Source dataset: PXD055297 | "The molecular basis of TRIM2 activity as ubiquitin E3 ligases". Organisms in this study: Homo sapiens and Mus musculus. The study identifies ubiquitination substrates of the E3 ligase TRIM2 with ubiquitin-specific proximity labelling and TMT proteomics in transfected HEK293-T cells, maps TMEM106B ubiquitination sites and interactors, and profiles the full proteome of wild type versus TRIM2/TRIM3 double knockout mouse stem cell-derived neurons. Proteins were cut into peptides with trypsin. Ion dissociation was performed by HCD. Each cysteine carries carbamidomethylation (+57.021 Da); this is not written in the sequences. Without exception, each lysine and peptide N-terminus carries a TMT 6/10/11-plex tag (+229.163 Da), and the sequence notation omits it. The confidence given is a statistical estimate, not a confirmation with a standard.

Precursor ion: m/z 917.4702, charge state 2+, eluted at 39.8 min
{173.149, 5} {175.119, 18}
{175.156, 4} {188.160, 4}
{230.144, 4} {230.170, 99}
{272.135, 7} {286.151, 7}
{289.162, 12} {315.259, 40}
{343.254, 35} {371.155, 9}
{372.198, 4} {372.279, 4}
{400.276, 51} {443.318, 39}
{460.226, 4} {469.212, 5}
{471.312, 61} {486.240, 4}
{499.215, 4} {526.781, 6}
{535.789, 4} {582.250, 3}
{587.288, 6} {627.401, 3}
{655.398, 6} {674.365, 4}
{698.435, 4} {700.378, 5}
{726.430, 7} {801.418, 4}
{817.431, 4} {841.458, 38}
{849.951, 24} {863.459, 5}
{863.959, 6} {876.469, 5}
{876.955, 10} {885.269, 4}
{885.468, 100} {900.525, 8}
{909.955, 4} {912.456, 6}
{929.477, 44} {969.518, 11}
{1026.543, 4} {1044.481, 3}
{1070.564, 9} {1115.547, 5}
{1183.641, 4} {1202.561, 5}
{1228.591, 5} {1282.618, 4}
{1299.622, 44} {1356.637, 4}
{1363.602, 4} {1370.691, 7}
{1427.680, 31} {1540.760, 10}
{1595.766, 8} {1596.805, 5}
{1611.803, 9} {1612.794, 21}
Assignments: 175.119 = y1 +R; 289.162 = y2 +N; 343.254 = b1 +I; 400.276 = b2 +G; 471.312 = b3 +A; 655.398 = b5 +PS; 726.430 = b6 +A; 841.458 = b7 +D; 969.518 = b8 +Q; 1070.564 = b9 +T; 1183.641 = b10 +L; 272.135 = y2-NH3; 372.198 = y3-CH4SO; 486.240 = y4-CH4SO; 587.288 = y5-CH4SO; 801.418 = y7-CH4SO; 929.477 = y8-CH4SO; 1115.547 = y10-CH4SO; 1299.622 = y12-CH4SO; 1427.680 = y14-CH4SO; 315.259 = a1; 372.279 = a2; 443.318 = a3; 627.401 = a5; 698.435 = a6; 885.468 = prec-CH4SO++; 371.155 = int(PSAD); 499.215 = int(PSADQ); 230.170 = tag ion
Best match: IGAPSADQTLTNM(+15.99)NR (0.99)
Modifications: oxidation on M13 | Share of listed intensity explained: 76% | Bonds covered: 11 of 14 | Residues the ladder does not order: P4-S5, T11-M13